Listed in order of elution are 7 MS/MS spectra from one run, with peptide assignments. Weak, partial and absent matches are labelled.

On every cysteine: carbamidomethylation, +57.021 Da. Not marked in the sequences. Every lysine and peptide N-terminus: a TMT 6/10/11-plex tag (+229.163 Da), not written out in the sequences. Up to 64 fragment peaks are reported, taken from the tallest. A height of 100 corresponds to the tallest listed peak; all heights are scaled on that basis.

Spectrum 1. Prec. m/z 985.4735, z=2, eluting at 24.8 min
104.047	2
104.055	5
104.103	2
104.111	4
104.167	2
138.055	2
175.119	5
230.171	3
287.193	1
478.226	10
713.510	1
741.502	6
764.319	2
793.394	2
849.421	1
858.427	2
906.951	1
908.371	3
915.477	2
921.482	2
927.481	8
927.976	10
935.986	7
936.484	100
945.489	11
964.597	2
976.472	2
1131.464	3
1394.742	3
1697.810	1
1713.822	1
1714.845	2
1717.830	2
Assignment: GPKPGS(ph)GSGGGDSSER, 0.90
Modifications: phosphorylation on S6 | Chemical formula: C71[13C]8H131N22[15N]2O32P | Monoisotopic mass: 1968.9308 Da | Share of listed intensity explained: 69% | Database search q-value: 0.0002 | Species: Mus musculus | Residues the ladder does not order: P2-K3, P4-S6, G7-S8, G9-D12, S13-E15
Assignments: y1 at 175.119 | whole tag at 230.171 | b1 at 287.193 | y4 at 478.226 | a3 at 713.510 | b3 at 741.502 | y8 at 764.319 | y15-H3PO4++ at 793.394 | b15-H3PO4++ at 849.421 | y10 at 908.371 | precursor-H3PO4++ at 936.484 | b6-H3PO4 at 964.597 | precursor-H2O++ at 976.472 | y13-H3PO4 at 1131.464 | b12-H3PO4 at 1394.742

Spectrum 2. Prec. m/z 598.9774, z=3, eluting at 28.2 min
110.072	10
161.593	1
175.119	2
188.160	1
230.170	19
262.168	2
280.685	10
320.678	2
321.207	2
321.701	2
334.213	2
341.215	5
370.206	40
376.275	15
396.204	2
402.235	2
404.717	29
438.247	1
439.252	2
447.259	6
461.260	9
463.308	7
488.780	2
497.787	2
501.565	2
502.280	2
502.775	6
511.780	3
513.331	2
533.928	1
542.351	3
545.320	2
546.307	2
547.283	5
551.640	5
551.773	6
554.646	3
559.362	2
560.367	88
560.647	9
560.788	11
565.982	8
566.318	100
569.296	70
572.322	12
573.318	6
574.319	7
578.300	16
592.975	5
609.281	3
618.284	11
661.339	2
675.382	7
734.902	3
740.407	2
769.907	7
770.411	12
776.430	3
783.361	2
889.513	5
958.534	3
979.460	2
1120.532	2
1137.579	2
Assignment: HRTDS(ph)LTDPSK, 0.99
Modifications: phosphorylation on S5 | Chemical formula: C67[13C]8H126N19[15N]2O27P | Monoisotopic mass: 1793.9079 Da | Share of listed intensity explained: 73% | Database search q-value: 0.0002 | Species: Mus musculus | Residues the ladder does not order: H1-R2, T3-D4
Assignments: imm. H at 110.072 | whole tag at 230.170 | b2++ at 262.168 | y3++ at 280.685 | b4++ at 370.206 | y1 at 376.275 | b5-H3PO4++ at 404.717 | b6-H3PO4++ at 461.260 | y2 at 463.308 | b7-H3PO4++ at 511.780 | y3-H2O at 542.351 | b7-H2O++ at 551.773 | y3 at 560.367 | precursor-H3PO4+++ at 566.318 | b8-H3PO4++ at 569.296 | precursor-H2O+++ at 592.975 | b8-H2O++ at 609.281 | b8++ at 618.284 | b10-H3PO4++ at 661.339 | y4 at 675.382 | y5 at 776.430 | y6 at 889.513 | y7-H3PO4 at 958.534 | b7 at 1120.532 | b8-H3PO4 at 1137.579

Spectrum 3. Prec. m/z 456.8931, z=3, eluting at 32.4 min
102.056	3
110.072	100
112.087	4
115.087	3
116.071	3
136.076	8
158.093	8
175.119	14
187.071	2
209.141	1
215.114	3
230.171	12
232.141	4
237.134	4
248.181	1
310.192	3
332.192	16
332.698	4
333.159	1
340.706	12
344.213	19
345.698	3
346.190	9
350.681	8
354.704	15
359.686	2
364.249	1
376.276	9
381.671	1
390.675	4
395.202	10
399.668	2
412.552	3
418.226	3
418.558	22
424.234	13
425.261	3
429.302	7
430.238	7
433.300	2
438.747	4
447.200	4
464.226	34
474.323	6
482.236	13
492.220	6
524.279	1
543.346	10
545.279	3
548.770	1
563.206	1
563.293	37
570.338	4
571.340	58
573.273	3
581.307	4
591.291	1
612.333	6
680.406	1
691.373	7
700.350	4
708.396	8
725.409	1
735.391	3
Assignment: NLNHVS(ph)YGR, 0.99
Modifications: phosphorylation on S6 | Chemical formula: C53[13C]4H91N17[15N]O19P | Monoisotopic mass: 1367.6550 Da | Share of listed intensity explained: 72% | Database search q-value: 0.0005 | Species: Mus musculus | Residues the ladder does not order: L2-N3, V5-S6
Assignments: imm. H at 110.072 | imm. R-NH3 at 112.087 | imm. Y at 136.076 | y1-NH3 at 158.093 | y1 at 175.119 | int HV-CO at 209.141 | y2-NH3 at 215.114 | whole tag at 230.171 | y2 at 232.141 | int HV at 237.134 | b1 at 344.213 | b4-H2O++ at 345.698 | b4-NH3++ at 346.190 | y6-H3PO4++ at 350.681 | b4++ at 354.704 | y3 at 395.202 | y6++ at 399.668 | precursor-H3PO4+++ at 424.234 | a2 at 429.302 | b6-H3PO4++ at 438.747 | y4-H3PO4 at 464.226 | a3 at 543.346 | y5-H3PO4 at 563.293 | b3 at 571.340 | a4 at 680.406 | b4-NH3 at 691.373 | y6-H3PO4 at 700.350 | b4 at 708.396

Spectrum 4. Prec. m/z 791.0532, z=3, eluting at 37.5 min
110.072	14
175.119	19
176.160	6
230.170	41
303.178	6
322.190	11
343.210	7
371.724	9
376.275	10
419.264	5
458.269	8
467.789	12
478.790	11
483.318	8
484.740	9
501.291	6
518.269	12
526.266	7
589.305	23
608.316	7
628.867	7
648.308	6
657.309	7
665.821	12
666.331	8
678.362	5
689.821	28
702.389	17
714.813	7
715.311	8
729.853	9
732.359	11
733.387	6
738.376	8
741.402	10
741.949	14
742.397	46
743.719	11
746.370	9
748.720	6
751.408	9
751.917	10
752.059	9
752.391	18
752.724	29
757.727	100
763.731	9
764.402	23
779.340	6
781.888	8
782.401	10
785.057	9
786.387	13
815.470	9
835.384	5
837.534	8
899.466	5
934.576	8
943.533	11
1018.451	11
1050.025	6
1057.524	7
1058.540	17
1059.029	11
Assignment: SRTS(ph)VQTEDDQLIAGQSAR, 0.45; or S(ph)RTSVQTEDDQLIAGQSAR, 0.35; or SRT(ph)SVQTEDDQLIAGQSAR, 0.15
Assignments for the leading candidate: y1 at 175.119 | whole tag at 230.170 | b4-H3PO4++ at 322.190 | b5-H3PO4++ at 371.724 | b6++ at 484.740 | y5 at 518.269 | b7-H2O++ at 526.266 | y6 at 589.305 | b9-H3PO4++ at 608.316 | b10-H3PO4++ at 665.821 | y7 at 702.389 | b10++ at 714.813 | b10++ iso1 at 715.311 | b11-H3PO4++ at 729.853 | precursor-H2O+++ at 785.057 | y8 at 815.470 | b12++ at 835.384 | y9 at 943.533 | b18-H3PO4++ at 1050.025

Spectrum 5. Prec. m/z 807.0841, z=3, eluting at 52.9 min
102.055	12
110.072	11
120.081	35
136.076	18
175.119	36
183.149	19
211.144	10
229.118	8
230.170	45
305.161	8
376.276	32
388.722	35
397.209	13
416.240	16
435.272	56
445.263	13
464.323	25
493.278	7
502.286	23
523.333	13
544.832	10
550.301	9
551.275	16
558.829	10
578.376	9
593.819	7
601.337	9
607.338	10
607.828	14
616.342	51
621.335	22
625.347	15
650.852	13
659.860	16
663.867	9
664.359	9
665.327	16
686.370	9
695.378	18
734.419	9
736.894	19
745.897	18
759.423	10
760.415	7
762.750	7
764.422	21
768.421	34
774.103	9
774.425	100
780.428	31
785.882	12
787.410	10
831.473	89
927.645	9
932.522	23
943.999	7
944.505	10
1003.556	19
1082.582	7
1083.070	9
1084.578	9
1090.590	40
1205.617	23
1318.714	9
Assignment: HRPSS(ph)LNLDSATPIADLFR, 0.70; or HRPS(ph)SLNLDSATPIADLFR, 0.25
Species: Mus musculus
Assignments for the leading candidate: imm. H at 110.072 | imm. F at 120.081 | y1 at 175.119 | int PI-CO at 183.149 | int PI at 211.144 | int LD at 229.118 | whole tag at 230.170 | y2-NH3 at 305.161 | b5-H3PO4++ at 388.722 | int PIAD at 397.209 | y7++ at 416.240 | y3 at 435.272 | b6-H3PO4++ at 445.263 | y9-H2O++ at 493.278 | y9++ at 502.286 | b2 at 523.333 | y4 at 550.301 | b7++ at 551.275 | b8-H3PO4++ at 558.829 | b9-H3PO4++ at 616.342 | y5 at 621.335 | y12-H2O++ at 650.852 | y12++ at 659.860 | b9++ at 665.327 | b11-H3PO4++ at 695.378 | y6 at 734.419 | b12-H3PO4++ at 745.897 | precursor-H3PO4+++ at 774.425 | b12-H2O++ at 785.882 | y7 at 831.473 | y8 at 932.522 | b16-H3PO4++ at 943.999 | b16-H3PO4++ iso1 at 944.505 | y9 at 1003.556 | y10 at 1090.590 | y11 at 1205.617 | y12 at 1318.714

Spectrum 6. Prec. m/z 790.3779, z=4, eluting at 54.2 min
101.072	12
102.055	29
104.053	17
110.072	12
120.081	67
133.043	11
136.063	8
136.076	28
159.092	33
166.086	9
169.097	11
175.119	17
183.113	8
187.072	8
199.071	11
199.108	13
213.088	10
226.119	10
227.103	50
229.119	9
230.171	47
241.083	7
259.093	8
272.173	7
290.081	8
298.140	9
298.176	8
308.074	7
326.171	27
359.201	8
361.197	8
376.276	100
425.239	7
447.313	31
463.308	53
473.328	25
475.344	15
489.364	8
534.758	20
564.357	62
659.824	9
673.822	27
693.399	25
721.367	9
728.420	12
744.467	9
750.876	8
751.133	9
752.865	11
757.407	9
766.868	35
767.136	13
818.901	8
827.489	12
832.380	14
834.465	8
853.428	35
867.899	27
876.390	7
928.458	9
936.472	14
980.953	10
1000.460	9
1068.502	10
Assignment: RDSFIGT(ph)PYWMAPEVVM(ox)CETSK, 0.45; or RDS(ph)FIGTPYWMAPEVVM(ox)CETSK, 0.40; or RDSFIGTPY(ph)WMAPEVVM(ox)CETSK, 0.15
Species: Mus musculus
Assignments for the leading candidate: imm. E at 102.055 | imm. M at 104.053 | imm. F at 120.081 | imm. C(cam) at 133.043 | imm. Y at 136.076 | imm. W at 159.092 | int AP at 169.097 | int PE-CO at 199.108 | int PE at 227.103 | int EV at 229.119 | whole tag at 230.171 | int CE at 290.081 | int APE at 298.140 | int M(ox)C at 308.074 | int PEV at 326.171 | b4-H2O++ at 359.201 | y1 at 376.276 | int PEVV at 425.239 | y2 at 463.308 | b7-H2O++ at 534.758 | y3 at 564.357 | b9++ at 673.822 | y4 at 693.399 | b10++ at 766.868 | b11++ at 832.380 | y5 at 853.428 | b12++ at 867.899 | y6-CH4SO at 936.472 | b14++ at 980.953 | y6 at 1000.460 | b7-H2O at 1068.502

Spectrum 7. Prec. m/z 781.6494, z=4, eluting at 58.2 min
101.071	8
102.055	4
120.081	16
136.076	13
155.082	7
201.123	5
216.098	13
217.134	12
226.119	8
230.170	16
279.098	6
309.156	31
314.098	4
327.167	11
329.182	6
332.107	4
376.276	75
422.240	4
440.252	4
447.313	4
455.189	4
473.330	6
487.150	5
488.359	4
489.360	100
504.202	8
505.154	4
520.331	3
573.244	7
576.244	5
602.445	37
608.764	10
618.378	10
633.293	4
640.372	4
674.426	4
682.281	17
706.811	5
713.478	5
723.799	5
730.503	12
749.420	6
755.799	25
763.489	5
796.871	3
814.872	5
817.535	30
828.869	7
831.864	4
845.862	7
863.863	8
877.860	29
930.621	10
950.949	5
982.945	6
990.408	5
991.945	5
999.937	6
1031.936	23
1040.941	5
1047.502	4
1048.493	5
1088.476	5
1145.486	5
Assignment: RANS(ph)YEDAM(ox)M(ox)PFPGATIISQLLK, 0.99
Modifications: phosphorylation on S4, oxidation on M9 and oxidation on M10 | Chemical formula: C129[13C]8H222N31[15N]2O43PS2 | Monoisotopic mass: 3122.5587 Da | Share of listed intensity explained: 75% | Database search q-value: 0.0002 | Species: Mus musculus | Residues the ladder does not order: R1-D7, P11-F12, P13-A15
Assignments: imm. Q at 101.071 | imm. E at 102.055 | imm. F at 120.081 | imm. Y at 136.076 | int PG at 155.082 | int IS at 201.123 | int SQ at 216.098 | int PGA at 226.119 | whole tag at 230.170 | int PGAT at 327.167 | int ISQ at 329.182 | y1 at 376.276 | int PGATI at 440.252 | y2 at 489.360 | b7++ at 573.244 | y3 at 602.445 | b8++ at 608.764 | b9-H3PO4++ at 633.293 | b4-H3PO4 at 640.372 | b9++ at 682.281 | b10-H3PO4++ at 706.811 | y4-NH3 at 713.478 | y4 at 730.503 | b10++ at 755.799 | y5 at 817.535 | b12-H3PO4++ at 828.869 | b12++ at 877.860 | y6 at 930.621 | b15++ at 990.408 | b16-H3PO4++ at 991.945 | b16-H2O++ at 1031.936 | b16++ at 1040.941 | b7-H3PO4 at 1047.502 | b17-H3PO4++ at 1048.493 | b17-H2O++ at 1088.476 | b7 at 1145.486

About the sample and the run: Derived from Mus musculus. Liver lysed in 8 M urea, reduced, alkylated and trypsin-digested. Peptides TMT-labelled and pooled, fractionated by high-pH reverse-phase HPLC into 12 fractions, IMAC phosphopeptide enrichment, then LC-MS/MS on a Q Exactive Plus. Experimental condition: material: liver; extract: phosphopeptides (IMAC enrichment). Digestion of the proteins employed trypsin. Spectra were recorded on Q Exactive Plus using HCD fragmentation.